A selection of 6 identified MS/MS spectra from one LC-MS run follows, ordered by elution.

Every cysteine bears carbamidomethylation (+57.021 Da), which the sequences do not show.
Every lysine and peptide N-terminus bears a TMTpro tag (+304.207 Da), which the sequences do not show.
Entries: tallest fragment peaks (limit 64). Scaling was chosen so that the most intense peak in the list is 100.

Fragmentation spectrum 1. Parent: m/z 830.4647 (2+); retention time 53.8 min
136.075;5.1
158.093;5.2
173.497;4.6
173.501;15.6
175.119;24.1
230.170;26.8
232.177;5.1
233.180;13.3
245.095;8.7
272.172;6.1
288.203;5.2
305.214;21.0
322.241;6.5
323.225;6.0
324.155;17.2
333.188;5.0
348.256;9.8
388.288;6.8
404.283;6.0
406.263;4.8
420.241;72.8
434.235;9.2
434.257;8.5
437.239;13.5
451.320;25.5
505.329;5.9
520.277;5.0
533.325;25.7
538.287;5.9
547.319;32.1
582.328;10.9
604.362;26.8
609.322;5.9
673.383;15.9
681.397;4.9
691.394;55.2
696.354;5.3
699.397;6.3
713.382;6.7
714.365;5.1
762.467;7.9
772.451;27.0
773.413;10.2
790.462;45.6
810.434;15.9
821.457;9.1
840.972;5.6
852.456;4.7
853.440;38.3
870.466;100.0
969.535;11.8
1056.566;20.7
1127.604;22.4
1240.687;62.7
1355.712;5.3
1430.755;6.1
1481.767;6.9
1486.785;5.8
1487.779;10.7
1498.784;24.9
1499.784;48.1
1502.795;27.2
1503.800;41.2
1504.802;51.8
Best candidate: DLASVPPELTASR
Probability: 99%
Other candidates: n/a
Theoretical neutral mass: 1658.9164 Da; Species: Rattus norvegicus; Order not fixed by the main ion series: P7-E8, A11-S12
Assignments:
136.075;5.1 (?)
158.093;5.2 (y1-NH3)
173.497;4.6 (?)
173.501;15.6 (?)
175.119;24.1 (y1)
230.170;26.8 (?)
232.177;5.1 (?)
233.180;13.3 (?)
245.095;8.7 (?)
272.172;6.1 (?)
288.203;5.2 (?)
305.214;21.0 (tag ion)
322.241;6.5 (?)
323.225;6.0 (?)
324.155;17.2 (int PPE)
333.188;5.0 (y3)
348.256;9.8 (?)
388.288;6.8 (?)
404.283;6.0 (?)
406.263;4.8 (?)
420.241;72.8 (b1)
434.235;9.2 (y4)
434.257;8.5 (?)
437.239;13.5 (int PPEL)
451.320;25.5 (?)
505.329;5.9 (a2)
520.277;5.0 (y10-NH3^2)
533.325;25.7 (b2)
538.287;5.9 (int PPELT)
547.319;32.1 (y5)
582.328;10.9 (?)
604.362;26.8 (b3)
609.322;5.9 (int PPELTA)
673.383;15.9 (b4-H2O)
681.397;4.9 (?)
691.394;55.2 (b4)
696.354;5.3 (?)
699.397;6.3 (?)
713.382;6.7 (?)
714.365;5.1 (?)
762.467;7.9 (a5)
772.451;27.0 (b5-H2O)
773.413;10.2 (y7)
790.462;45.6 (b5)
810.434;15.9 (?)
821.457;9.1 (p-H2O^2)
840.972;5.6 (?)
852.456;4.7 (y8-H2O)
853.440;38.3 (y8-NH3)
870.466;100.0 (y8)
969.535;11.8 (y9)
1056.566;20.7 (y10)
1127.604;22.4 (y11)
1240.687;62.7 (y12)
1355.712;5.3 (?)
1430.755;6.1 (?)
1481.767;6.9 (?)
1486.785;5.8 (?)
1487.779;10.7 (?)
1498.784;24.9 (?)
1499.784;48.1 (?)
1502.795;27.2 (?)
1503.800;41.2 (?)
1504.802;51.8 (?)

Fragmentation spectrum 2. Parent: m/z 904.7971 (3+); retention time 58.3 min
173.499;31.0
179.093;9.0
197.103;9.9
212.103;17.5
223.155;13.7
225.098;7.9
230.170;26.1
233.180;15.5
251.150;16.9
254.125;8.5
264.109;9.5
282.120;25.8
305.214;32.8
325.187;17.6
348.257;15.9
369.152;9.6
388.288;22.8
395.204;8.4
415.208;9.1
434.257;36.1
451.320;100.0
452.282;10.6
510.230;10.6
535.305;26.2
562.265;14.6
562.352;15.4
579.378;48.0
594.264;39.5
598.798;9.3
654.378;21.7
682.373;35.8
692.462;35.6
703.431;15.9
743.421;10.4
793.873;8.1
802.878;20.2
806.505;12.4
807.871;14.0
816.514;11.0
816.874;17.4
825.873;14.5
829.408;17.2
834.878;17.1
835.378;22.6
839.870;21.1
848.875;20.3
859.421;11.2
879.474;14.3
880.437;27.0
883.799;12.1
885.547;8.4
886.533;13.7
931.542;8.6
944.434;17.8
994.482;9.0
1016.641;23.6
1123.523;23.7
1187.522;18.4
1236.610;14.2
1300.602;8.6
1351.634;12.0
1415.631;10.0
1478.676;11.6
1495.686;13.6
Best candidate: ETFM[Oxidation]DNEIDGSHLPNLQK
Probability: 99%
Other candidates: n/a
Theoretical neutral mass: 2711.3722 Da; Order not fixed by the main ion series: N6-E7, G10-H12
Assignments:
173.499;31.0 (?)
179.093;9.0 (?)
197.103;9.9 (int SH-CO)
212.103;17.5 (int PN)
223.155;13.7 (int HL-CO)
225.098;7.9 (int SH)
230.170;26.1 (?)
233.180;15.5 (?)
251.150;16.9 (int HL)
254.125;8.5 (?)
264.109;9.5 (int GSH-H2O)
282.120;25.8 (int GSH)
305.214;32.8 (tag ion)
325.187;17.6 (int LPN)
348.257;15.9 (?)
369.152;9.6 (?)
388.288;22.8 (?)
395.204;8.4 (int GSHL)
415.208;9.1 (?)
434.257;36.1 (b1)
451.320;100.0 (y1)
452.282;10.6 (y5^2)
510.230;10.6 (?)
535.305;26.2 (b2)
562.265;14.6 (?)
562.352;15.4 (y2-NH3)
579.378;48.0 (y2)
594.264;39.5 (?)
598.798;9.3 (?)
654.378;21.7 (a3)
682.373;35.8 (b3)
692.462;35.6 (y3)
703.431;15.9 (?)
743.421;10.4 (?)
793.873;8.1 (?)
802.878;20.2 (?)
806.505;12.4 (y4)
807.871;14.0 (?)
816.514;11.0 (?)
816.874;17.4 (?)
825.873;14.5 (?)
829.408;17.2 (b4)
834.878;17.1 (?)
835.378;22.6 (?)
839.870;21.1 (b12-H2O^2)
848.875;20.3 (b12^2)
859.421;11.2 (?)
879.474;14.3 (?)
880.437;27.0 (b5-CH4SO)
883.799;12.1 (?)
885.547;8.4 (?)
886.533;13.7 (y5-NH3)
931.542;8.6 (?)
944.434;17.8 (b5)
994.482;9.0 (b6-CH4SO)
1016.641;23.6 (y6)
1123.523;23.7 (b7-CH4SO)
1187.522;18.4 (b7)
1236.610;14.2 (b8-CH4SO)
1300.602;8.6 (b8)
1351.634;12.0 (b9-CH4SO)
1415.631;10.0 (b9)
1478.676;11.6 (?)
1495.686;13.6 (b11-CH4SO)

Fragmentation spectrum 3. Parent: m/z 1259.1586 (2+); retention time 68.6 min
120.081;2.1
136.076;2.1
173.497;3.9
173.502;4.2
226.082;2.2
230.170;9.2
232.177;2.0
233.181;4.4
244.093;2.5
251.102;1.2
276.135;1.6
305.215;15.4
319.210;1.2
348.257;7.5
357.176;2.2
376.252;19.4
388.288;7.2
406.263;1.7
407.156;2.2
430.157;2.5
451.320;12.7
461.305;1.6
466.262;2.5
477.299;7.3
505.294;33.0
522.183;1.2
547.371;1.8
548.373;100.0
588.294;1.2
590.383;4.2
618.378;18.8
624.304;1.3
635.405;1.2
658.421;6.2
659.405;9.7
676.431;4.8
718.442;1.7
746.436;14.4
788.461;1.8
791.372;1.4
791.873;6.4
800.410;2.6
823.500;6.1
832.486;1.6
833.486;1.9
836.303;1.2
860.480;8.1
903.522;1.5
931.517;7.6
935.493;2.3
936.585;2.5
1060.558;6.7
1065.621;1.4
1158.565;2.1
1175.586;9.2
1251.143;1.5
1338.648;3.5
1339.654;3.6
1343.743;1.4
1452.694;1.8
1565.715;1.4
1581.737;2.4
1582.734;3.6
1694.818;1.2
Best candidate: AEIQNAEDYNEIFQPK
Probability: 99%
Other candidates: n/a
Theoretical neutral mass: 2516.3044 Da; Species: Rattus norvegicus; Order not fixed by the main ion series: none
Assignments:
120.081;2.1 (F immonium)
136.076;2.1 (Y immonium)
173.497;3.9 (?)
173.502;4.2 (?)
226.082;2.2 (int NE-H2O)
230.170;9.2 (?)
232.177;2.0 (?)
233.181;4.4 (?)
244.093;2.5 (int NE)
251.102;1.2 (?)
276.135;1.6 (int FQ)
305.215;15.4 (tag ion)
319.210;1.2 (?)
348.257;7.5 (a1)
357.176;2.2 (int NEI)
376.252;19.4 (b1)
388.288;7.2 (?)
406.263;1.7 (?)
407.156;2.2 (int YNE)
430.157;2.5 (int NAED)
451.320;12.7 (y1)
461.305;1.6 (?)
466.262;2.5 (?)
477.299;7.3 (a2)
505.294;33.0 (b2)
522.183;1.2 (int EDYN)
547.371;1.8 (?)
548.373;100.0 (y2)
588.294;1.2 (?)
590.383;4.2 (a3)
618.378;18.8 (b3)
624.304;1.3 (?)
635.405;1.2 (?)
658.421;6.2 (y3-H2O)
659.405;9.7 (y3-NH3)
676.431;4.8 (y3)
718.442;1.7 (a4)
746.436;14.4 (b4)
788.461;1.8 (?)
791.372;1.4 (?)
791.873;6.4 (?)
800.410;2.6 (?)
823.500;6.1 (y4)
832.486;1.6 (a5)
833.486;1.9 (?)
836.303;1.2 (?)
860.480;8.1 (b5)
903.522;1.5 (a6)
931.517;7.6 (b6)
935.493;2.3 (?)
936.585;2.5 (y5)
1060.558;6.7 (b7)
1065.621;1.4 (y6)
1158.565;2.1 (b8-NH3)
1175.586;9.2 (b8)
1251.143;1.5 (?)
1338.648;3.5 (b9)
1339.654;3.6 (b9 13C)
1343.743;1.4 (?)
1452.694;1.8 (b10)
1565.715;1.4 (?)
1581.737;2.4 (b11)
1582.734;3.6 (b11 13C)
1694.818;1.2 (b12)

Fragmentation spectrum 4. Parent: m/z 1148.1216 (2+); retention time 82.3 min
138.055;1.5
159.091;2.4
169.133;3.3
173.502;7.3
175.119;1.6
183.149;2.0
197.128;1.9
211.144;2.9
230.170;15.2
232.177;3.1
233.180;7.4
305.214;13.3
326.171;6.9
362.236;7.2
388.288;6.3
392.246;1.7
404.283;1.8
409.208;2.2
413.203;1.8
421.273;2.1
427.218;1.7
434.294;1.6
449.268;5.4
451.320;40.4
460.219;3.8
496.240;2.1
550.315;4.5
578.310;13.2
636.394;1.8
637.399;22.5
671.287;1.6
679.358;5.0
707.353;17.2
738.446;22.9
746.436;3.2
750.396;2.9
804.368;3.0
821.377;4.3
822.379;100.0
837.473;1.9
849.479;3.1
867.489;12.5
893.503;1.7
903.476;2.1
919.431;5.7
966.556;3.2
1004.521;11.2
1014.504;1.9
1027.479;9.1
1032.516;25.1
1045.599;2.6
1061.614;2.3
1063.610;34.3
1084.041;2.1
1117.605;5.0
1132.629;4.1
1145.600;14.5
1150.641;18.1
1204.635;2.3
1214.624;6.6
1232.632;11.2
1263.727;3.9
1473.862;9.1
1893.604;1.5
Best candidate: GSEEDPLLSPVETWK
Probability: 99%
Other candidates: n/a
Theoretical neutral mass: 2294.2291 Da; Species: Rattus norvegicus; Order not fixed by the main ion series: none
Assignments:
138.055;1.5 (?)
159.091;2.4 (W immonium)
169.133;3.3 (int PV-CO)
173.502;7.3 (?)
175.119;1.6 (?)
183.149;2.0 (int PL-CO)
197.128;1.9 (int PV)
211.144;2.9 (int PL)
230.170;15.2 (?)
232.177;3.1 (?)
233.180;7.4 (?)
305.214;13.3 (tag ion)
326.171;6.9 (int DPL)
362.236;7.2 (b1)
388.288;6.3 (?)
392.246;1.7 (?)
404.283;1.8 (?)
409.208;2.2 (?)
413.203;1.8 (int SPVE)
421.273;2.1 (a2)
427.218;1.7 (int PVET)
434.294;1.6 (y1-NH3)
449.268;5.4 (b2)
451.320;40.4 (y1)
460.219;3.8 (?)
496.240;2.1 (?)
550.315;4.5 (a3)
578.310;13.2 (b3)
636.394;1.8 (?)
637.399;22.5 (y2)
671.287;1.6 (?)
679.358;5.0 (a4)
707.353;17.2 (b4)
738.446;22.9 (y3)
746.436;3.2 (?)
750.396;2.9 (?)
804.368;3.0 (b5-H2O)
821.377;4.3 (?)
822.379;100.0 (b5)
837.473;1.9 (?)
849.479;3.1 (y4-H2O)
867.489;12.5 (y4)
893.503;1.7 (?)
903.476;2.1 (?)
919.431;5.7 (b6)
966.556;3.2 (y5)
1004.521;11.2 (a7)
1014.504;1.9 (b7-H2O)
1027.479;9.1 (?)
1032.516;25.1 (b7)
1045.599;2.6 (y6-H2O)
1061.614;2.3 (?)
1063.610;34.3 (y6)
1084.041;2.1 (?)
1117.605;5.0 (a8)
1132.629;4.1 (y7-H2O)
1145.600;14.5 (b8)
1150.641;18.1 (y7)
1204.635;2.3 (a9)
1214.624;6.6 (b9-H2O)
1232.632;11.2 (b9)
1263.727;3.9 (y8)
1473.862;9.1 (y10)
1893.604;1.5 (?)

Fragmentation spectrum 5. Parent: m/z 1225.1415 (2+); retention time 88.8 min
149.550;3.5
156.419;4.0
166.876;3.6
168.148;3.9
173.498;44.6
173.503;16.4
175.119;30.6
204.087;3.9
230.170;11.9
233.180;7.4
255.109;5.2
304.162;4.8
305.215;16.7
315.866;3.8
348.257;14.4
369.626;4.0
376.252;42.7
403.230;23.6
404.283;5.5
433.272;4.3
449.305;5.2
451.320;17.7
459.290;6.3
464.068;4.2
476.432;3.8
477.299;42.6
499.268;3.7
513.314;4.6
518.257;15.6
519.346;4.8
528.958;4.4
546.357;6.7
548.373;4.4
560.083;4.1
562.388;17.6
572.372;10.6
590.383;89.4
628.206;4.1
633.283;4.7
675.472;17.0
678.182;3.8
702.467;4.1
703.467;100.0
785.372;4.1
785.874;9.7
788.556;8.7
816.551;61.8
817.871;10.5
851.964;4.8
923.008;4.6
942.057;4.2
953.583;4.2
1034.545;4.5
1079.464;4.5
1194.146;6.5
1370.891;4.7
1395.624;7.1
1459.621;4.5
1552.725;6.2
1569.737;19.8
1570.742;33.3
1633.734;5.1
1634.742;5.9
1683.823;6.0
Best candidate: ATLLLPPTLM[Oxidation]AASSEDDIDR
Probability: 90%
Other candidates: n/a
Theoretical neutral mass: 2448.2742 Da; Species: Rattus norvegicus; Order not fixed by the main ion series: P6-E15, I18-D19
Assignments:
149.550;3.5 (?)
156.419;4.0 (?)
166.876;3.6 (?)
168.148;3.9 (?)
173.498;44.6 (?)
173.503;16.4 (?)
175.119;30.6 (y1)
204.087;3.9 (?)
230.170;11.9 (?)
233.180;7.4 (?)
255.109;5.2 (?)
304.162;4.8 (?)
305.215;16.7 (tag ion)
315.866;3.8 (?)
348.257;14.4 (a1)
369.626;4.0 (?)
376.252;42.7 (b1)
403.230;23.6 (y3)
404.283;5.5 (?)
433.272;4.3 (?)
449.305;5.2 (a2)
451.320;17.7 (?)
459.290;6.3 (b2-H2O)
464.068;4.2 (?)
476.432;3.8 (?)
477.299;42.6 (b2)
499.268;3.7 (?)
513.314;4.6 (?)
518.257;15.6 (y4)
519.346;4.8 (?)
528.958;4.4 (?)
546.357;6.7 (?)
548.373;4.4 (?)
560.083;4.1 (?)
562.388;17.6 (a3)
572.372;10.6 (b3-H2O)
590.383;89.4 (b3)
628.206;4.1 (?)
633.283;4.7 (y5)
675.472;17.0 (a4)
678.182;3.8 (?)
702.467;4.1 (?)
703.467;100.0 (b4)
785.372;4.1 (?)
785.874;9.7 (?)
788.556;8.7 (a5)
816.551;61.8 (b5)
817.871;10.5 (?)
851.964;4.8 (?)
923.008;4.6 (?)
942.057;4.2 (?)
953.583;4.2 (?)
1034.545;4.5 (?)
1079.464;4.5 (?)
1194.146;6.5 (?)
1370.891;4.7 (?)
1395.624;7.1 (?)
1459.621;4.5 (?)
1552.725;6.2 (?)
1569.737;19.8 (y15-CH4SO)
1570.742;33.3 (y15-CH4SO 13C)
1633.734;5.1 (y15)
1634.742;5.9 (y15 13C)
1683.823;6.0 (?)

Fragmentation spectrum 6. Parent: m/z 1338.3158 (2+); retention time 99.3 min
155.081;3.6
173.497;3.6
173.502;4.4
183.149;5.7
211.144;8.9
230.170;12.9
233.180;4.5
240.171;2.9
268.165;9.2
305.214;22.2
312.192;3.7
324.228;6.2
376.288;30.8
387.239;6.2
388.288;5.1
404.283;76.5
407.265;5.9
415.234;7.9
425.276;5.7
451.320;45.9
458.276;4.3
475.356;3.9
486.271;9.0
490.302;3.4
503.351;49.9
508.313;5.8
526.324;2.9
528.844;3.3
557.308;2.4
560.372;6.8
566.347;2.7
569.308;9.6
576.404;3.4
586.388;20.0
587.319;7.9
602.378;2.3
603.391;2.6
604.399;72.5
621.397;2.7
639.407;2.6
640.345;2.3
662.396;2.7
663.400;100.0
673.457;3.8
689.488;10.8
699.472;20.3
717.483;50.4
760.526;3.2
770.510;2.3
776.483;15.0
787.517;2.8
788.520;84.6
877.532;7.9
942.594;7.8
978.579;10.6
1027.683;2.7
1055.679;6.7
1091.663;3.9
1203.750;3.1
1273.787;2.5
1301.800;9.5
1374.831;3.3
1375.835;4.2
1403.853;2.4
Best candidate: VVTIAPGLFATPLLTTLPDK
Probability: 99%
Other candidates: n/a
Theoretical neutral mass: 2674.6170 Da; Species: Rattus norvegicus; Order not fixed by the main ion series: P6-G7, F9-A10, P12-L13
Assignments:
155.081;3.6 (int PG)
173.497;3.6 (?)
173.502;4.4 (?)
183.149;5.7 (int PL-CO)
211.144;8.9 (int PL)
230.170;12.9 (?)
233.180;4.5 (?)
240.171;2.9 (?)
268.165;9.2 (int PGL)
305.214;22.2 (tag ion)
312.192;3.7 (int TPL)
324.228;6.2 (int PLL)
376.288;30.8 (a1)
387.239;6.2 (?)
388.288;5.1 (?)
404.283;76.5 (b1)
407.265;5.9 (?)
415.234;7.9 (int PGLF)
425.276;5.7 (int TPLL)
451.320;45.9 (y1)
458.276;4.3 (?)
475.356;3.9 (a2)
486.271;9.0 (int PGLFA)
490.302;3.4 (?)
503.351;49.9 (b2)
508.313;5.8 (?)
526.324;2.9 (int PLLTT)
528.844;3.3 (?)
557.308;2.4 (?)
560.372;6.8 (?)
566.347;2.7 (y2)
569.308;9.6 (?)
576.404;3.4 (a3)
586.388;20.0 (b3-H2O)
587.319;7.9 (int PGLFAT)
602.378;2.3 (?)
603.391;2.6 (?)
604.399;72.5 (b3)
621.397;2.7 (?)
639.407;2.6 (int PLLTTL)
640.345;2.3 (?)
662.396;2.7 (?)
663.400;100.0 (y3)
673.457;3.8 (?)
689.488;10.8 (a4)
699.472;20.3 (b4-H2O)
717.483;50.4 (b4)
760.526;3.2 (a5)
770.510;2.3 (b5-H2O)
776.483;15.0 (y4)
787.517;2.8 (?)
788.520;84.6 (b5)
877.532;7.9 (y5)
942.594;7.8 (b7)
978.579;10.6 (y6)
1027.683;2.7 (a8)
1055.679;6.7 (b8)
1091.663;3.9 (y7)
1203.750;3.1 (?)
1273.787;2.5 (b10)
1301.800;9.5 (y9)
1374.831;3.3 (b11)
1375.835;4.2 (b11 13C)
1403.853;2.4 (?)

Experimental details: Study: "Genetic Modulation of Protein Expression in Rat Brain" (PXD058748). Species: Rattus norvegicus. The sample: material: whole brain. Proteolysis: trypsin. The instrument was Orbitrap Fusion, and the fragmentation method was HCD.